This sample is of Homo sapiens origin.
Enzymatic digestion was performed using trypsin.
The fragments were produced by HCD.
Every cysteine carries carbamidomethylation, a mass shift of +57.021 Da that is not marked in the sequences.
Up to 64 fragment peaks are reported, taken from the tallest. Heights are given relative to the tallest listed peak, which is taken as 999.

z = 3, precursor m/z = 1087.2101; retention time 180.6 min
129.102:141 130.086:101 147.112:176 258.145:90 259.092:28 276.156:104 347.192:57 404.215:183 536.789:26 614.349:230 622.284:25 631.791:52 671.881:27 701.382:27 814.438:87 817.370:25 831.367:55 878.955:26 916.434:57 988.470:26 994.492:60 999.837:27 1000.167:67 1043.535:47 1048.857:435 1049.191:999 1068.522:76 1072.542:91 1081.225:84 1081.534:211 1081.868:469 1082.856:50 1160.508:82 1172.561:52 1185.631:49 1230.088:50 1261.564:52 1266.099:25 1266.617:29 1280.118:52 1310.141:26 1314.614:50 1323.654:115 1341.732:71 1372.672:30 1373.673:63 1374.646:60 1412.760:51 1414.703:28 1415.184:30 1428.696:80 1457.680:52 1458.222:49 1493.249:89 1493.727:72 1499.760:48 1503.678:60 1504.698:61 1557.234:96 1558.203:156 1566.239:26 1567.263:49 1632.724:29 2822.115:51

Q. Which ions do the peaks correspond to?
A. y1-H2O (129.102), y1-NH3 (130.086), y1 (147.112), y2-H2O (258.145), y2 (276.156), y3 (347.192), y4 (404.215), y10++ (536.789), y6 (614.349), b11-H2O++ (622.284), y7 (701.382), y16++ (814.438), b7 (831.367), y17++ (878.955), y28+++ (999.837), y28+++ M+1 (1000.167), y29+++ (1048.857), y29+++ M+1 (1049.191), p-H2O+++ (1081.225), p-NH3+++ (1081.534), p-NH3+++ M+1 (1081.868), b10 (1160.508), b21++ (1172.561), b11 (1261.564), b23++ (1280.118), b24-H2O++ (1314.614), b24++ (1323.654), y13 (1341.732), y26++ (1372.672), b12 (1374.646), y14 (1412.760), b26++ (1428.696), b13 (1503.678), b29++ (1557.234), b14 (1632.724)

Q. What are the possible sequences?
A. DFPRGEESLETLEEQSAGVIRNTSPLGAEK
Assignment confidence: 99%